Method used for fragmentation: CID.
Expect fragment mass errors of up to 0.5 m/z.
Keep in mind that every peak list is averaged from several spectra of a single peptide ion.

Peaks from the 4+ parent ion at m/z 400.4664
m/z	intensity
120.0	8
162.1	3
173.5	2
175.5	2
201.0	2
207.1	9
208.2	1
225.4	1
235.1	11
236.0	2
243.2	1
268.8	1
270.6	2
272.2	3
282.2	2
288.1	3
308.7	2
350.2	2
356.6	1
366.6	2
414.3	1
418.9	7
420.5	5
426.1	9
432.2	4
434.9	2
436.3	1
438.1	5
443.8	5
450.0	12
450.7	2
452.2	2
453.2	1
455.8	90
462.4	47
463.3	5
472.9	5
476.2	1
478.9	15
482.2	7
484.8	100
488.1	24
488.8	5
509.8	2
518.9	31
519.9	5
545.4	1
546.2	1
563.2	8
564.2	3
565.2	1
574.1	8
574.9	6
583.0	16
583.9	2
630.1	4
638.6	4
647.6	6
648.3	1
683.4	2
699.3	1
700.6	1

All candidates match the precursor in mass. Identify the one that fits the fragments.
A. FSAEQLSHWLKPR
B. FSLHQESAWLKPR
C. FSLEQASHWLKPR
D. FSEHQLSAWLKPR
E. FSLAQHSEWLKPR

Result: A, FSAEQLSHWLKPR. The counts of b and y ions that match are 18 for A, 10 for B, 12 for C, 10 for D and 11 for E.

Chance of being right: 99%
Marked peaks: 207.1 [a2], 235.1 [b2], 272.2 [y2], 288.1 [b3-H2O], 418.9 [y6^2], 426.1 [y10-H2O^3], 450.7 [b8^2], 455.8 [y11^3], 462.4 [y7^2], 484.8 [y12^3], 518.9 [y8^2], 563.2 [b5], 564.2 [b5 iso1], 574.1 [y9-H2O^2], 583.0 [y9^2], 647.6 [y10^2]